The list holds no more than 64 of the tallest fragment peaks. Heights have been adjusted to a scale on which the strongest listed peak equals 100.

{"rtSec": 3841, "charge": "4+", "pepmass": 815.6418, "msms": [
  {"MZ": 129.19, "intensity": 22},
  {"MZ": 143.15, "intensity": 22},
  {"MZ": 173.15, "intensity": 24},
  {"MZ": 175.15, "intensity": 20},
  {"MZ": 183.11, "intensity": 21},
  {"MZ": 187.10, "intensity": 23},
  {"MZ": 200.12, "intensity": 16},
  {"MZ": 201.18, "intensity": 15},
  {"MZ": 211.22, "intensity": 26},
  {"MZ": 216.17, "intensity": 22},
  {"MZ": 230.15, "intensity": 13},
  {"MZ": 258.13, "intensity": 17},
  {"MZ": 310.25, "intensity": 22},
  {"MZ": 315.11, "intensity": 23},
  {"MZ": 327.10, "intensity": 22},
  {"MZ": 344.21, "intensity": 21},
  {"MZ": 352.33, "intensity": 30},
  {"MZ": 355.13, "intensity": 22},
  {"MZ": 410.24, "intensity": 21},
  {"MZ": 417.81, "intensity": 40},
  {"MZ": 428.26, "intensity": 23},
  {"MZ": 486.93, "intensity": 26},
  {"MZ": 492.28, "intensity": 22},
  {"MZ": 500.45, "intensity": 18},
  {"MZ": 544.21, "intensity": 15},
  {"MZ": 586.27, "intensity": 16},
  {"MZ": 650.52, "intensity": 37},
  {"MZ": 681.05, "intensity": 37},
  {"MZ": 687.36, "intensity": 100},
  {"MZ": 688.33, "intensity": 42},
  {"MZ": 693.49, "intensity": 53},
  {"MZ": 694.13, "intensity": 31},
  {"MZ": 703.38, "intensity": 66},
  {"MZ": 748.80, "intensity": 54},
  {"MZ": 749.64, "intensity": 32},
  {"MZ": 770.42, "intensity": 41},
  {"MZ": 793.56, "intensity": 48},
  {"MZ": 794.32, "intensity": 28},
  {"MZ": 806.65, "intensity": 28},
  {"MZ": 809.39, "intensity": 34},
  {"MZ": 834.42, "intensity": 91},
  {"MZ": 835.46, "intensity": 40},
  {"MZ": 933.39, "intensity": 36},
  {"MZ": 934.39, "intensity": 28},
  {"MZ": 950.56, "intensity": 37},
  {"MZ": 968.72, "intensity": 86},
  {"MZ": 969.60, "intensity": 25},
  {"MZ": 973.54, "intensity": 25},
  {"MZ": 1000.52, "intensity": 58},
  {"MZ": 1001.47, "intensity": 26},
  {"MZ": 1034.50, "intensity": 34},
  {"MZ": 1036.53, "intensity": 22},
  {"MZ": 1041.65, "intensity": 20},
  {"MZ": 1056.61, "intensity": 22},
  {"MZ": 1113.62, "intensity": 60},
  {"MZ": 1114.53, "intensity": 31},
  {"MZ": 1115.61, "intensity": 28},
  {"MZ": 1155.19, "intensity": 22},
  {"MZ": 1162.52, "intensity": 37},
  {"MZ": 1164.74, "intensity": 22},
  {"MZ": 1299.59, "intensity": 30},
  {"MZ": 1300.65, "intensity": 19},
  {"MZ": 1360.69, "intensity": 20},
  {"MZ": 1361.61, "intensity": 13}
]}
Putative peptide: AADGPGDRFIIGESQAGEQPTQTVMPGQVM(ox)R [75%]; else AADGPGDRFIIGESQAGEQPTQTVM(ox)PGQVMR [25%]
The doubt is over which residue is modified.
Protein's organism: Mus musculus
Assignments for the leading candidate: y7 at 834.42, y6 at 703.38, b11 or b22^2 at 1113.62, b10 at 1000.52, b16^2 at 793.56, y7 M+1 at 835.46, y7^2 at 417.81, b13^2 at 650.52, y10 at 1162.52, b19^2 at 950.56, y12^2 at 681.05, y8 at 933.39, y14^2 at 809.39, y9 at 1034.50, b14^2 at 694.13, b13 at 1299.59, y6^2 at 352.33, y3^2 at 211.22, b10 M+1 at 1001.47, b4 at 315.11, b23-18^2 at 1155.19, y19-18^2 at 1036.53, b2 at 143.15, y12 at 1360.69, y1 at 175.15, b13 M+1 at 1300.65, b3 at 258.13, b12^2 at 586.27, a3 at 230.15, y12 M+1 at 1361.61

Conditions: In terms of species, the sample is from Mus musculus. Brain subcellular fractionation gave CHAPS-solubilised synaptic membranes; co-IP used anti-CTNND2 or IgG cross-linked to protein G magnetic beads; on-bead trypsin/LysC digestion; C18 StageTip desalting; LC-MS/MS on an Orbitrap Fusion. Conditions of this sample: strain: Swiss; material: brain synaptic membrane fraction; time: postnatal day 15. The digesting enzyme was trypsin. Instrument = Orbitrap Fusion; fragmentation = HCD. Fragment m/z values are accurate only to about 0.5.